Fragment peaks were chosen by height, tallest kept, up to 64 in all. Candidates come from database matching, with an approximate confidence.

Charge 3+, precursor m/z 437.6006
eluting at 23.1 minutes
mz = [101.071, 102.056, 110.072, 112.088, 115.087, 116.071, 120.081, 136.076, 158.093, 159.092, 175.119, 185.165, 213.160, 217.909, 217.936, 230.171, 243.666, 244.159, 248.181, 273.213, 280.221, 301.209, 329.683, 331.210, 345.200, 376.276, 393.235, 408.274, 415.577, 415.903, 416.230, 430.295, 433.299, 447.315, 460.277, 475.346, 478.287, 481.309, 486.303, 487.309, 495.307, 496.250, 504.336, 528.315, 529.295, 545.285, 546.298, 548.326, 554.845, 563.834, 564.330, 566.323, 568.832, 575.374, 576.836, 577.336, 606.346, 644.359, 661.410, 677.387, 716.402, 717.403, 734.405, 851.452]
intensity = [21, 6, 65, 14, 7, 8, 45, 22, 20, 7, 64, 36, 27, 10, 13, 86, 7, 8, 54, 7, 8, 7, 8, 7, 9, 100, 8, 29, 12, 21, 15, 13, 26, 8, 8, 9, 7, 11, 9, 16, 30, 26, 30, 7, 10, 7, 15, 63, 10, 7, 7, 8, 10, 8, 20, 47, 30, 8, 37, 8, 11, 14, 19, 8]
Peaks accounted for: 112.088 (R-NH3 immonium), 120.081 (F immonium), 158.093 (y1-NH3), 175.119 (y1), 230.171 (tag ion), 408.274 (b3^2+), 486.303 (b5-H2O^2+), 495.307 (b5^2+), 496.250 (y4), 568.832 (b6^2+)
Rank 1: [TMT6plex]-K[TMT6plex]LDSSFR (fairly high, 85%) / something unlisted (very low, 15%)
Modified residues: a TMT 6/10/11-plex tag on the N-terminus and a TMT 6/10/11-plex tag on K1; Elemental formula: C53[13C]8H101N13[15N]2O16; Precursor mass error: +3.0 ppm; Backbone bonds with an ion: 3 of 6; From protein: Serine-protein kinase ATM (Atm, A0ABK0LQX5)

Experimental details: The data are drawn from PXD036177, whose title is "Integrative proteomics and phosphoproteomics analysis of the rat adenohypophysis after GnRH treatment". The origin of the sample is Rattus norvegicus. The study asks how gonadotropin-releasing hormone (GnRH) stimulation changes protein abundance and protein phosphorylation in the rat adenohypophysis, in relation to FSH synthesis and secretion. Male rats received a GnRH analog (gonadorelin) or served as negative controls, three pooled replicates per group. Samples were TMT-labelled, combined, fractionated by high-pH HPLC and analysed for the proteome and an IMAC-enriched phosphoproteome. The enzyme used for digestion was trypsin. How were the spectra acquired? On Q Exactive HF, using HCD.